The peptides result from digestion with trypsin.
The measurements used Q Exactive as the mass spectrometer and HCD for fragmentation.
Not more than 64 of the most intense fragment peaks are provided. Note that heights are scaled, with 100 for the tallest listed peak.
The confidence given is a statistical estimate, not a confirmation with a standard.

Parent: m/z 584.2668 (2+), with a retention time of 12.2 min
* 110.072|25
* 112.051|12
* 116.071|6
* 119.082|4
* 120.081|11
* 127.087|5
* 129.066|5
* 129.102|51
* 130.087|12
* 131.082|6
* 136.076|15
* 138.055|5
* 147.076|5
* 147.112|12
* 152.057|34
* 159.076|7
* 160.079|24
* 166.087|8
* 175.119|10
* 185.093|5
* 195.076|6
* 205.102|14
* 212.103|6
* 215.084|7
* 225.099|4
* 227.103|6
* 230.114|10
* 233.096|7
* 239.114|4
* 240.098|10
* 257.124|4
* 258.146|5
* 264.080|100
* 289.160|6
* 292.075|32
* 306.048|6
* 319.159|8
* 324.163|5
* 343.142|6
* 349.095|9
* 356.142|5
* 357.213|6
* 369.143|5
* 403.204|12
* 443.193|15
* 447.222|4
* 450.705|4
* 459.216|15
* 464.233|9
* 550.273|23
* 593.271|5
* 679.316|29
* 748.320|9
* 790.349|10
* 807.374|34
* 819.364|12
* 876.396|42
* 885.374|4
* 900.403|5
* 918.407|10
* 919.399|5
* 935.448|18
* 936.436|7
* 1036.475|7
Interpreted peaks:
* 175.119 = y1 +R
* 289.160 = y2 +N
* 403.204 = y3 +N
* 550.273 = y4 +F
* 679.316 = y5 +E
* 807.374 = y6 +Q
* 1036.475 = y8 +TQ
* 233.096 = b2 +MT
* 790.349 = y6-NH3
* 918.407 = y7-NH3
* 459.216 = y7-H2O++
* 215.084 = b2-H2O
* 343.142 = b3-H2O
* 205.102 = a2
* 120.081 = immonium F
Possible sequences: {"MTQQEFNNR": "99%"}
Share of listed intensity explained: 25%
Stretches of unproven order: none